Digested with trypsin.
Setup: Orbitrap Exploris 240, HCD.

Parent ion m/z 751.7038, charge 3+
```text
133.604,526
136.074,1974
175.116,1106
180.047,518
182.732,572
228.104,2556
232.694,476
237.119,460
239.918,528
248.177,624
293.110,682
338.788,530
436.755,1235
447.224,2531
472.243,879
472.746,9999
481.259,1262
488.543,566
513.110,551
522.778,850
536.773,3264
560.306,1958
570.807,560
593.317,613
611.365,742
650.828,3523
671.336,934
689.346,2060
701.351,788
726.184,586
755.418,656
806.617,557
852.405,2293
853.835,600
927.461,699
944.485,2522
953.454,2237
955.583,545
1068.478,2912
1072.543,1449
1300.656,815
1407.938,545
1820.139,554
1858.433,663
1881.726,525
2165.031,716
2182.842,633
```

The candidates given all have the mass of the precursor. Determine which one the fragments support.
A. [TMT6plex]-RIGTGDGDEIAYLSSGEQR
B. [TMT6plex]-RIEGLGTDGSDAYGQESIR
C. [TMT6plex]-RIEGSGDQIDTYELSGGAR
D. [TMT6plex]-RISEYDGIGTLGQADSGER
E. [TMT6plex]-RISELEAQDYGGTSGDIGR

The answer is C.

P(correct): 0.99
Labelled peaks: 175.12: y1, 447.22: y5, 560.31: y6, 689.35: y7, 852.41: y8, 953.45: y9, 1068.48: y10, 944.49: b7, 472.75: b7^2, 1072.54: b8, 536.77: b8^2, 593.32: b9^2, 1300.66: b10, 650.83: b10^2, 701.35: b11^2, 671.34: y7-18, 611.37: b3-17, 755.42: b5-17, 927.46: b7-17, 293.11: internal YE, 136.07: Imm-Y